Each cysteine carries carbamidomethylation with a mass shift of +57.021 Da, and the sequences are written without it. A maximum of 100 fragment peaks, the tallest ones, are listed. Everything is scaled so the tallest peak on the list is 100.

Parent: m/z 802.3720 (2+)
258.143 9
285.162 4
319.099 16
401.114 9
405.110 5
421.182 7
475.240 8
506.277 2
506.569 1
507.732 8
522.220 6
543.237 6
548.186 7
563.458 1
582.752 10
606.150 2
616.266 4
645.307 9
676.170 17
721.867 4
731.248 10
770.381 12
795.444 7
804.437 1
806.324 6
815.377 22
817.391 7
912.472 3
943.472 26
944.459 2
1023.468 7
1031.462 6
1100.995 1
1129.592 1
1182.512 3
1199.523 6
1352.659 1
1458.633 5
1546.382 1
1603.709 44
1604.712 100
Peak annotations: 815.377 (y6) | 943.472 (y7) | 401.114 (b3) | 548.186 (b4) | 258.143 (y2-NH3)
Possible identities: {"(-17.03)-QECFLKDFFMQK": "90%"}
Molecular formula: C74H106N16O20S2 | Calculated mass: 1602.7211 Da | Precursor mass error: +5.2 ppm | Bond coverage: 4 of 11 | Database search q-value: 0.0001 | From protein: Polyphosphate kinase (ppk, A0A1M5IBI1) | Species: Flavobacterium johnsoniae | Observed mass: 1602.729 Da | Order taken from the database: Q1-C3, D7-K12

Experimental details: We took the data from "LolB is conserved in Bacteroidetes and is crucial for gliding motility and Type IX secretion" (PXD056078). The sample material stems from Flavobacterium johnsoniae. Proteolysis was carried out with trypsin. The spectra were recorded on timsTOF Pro.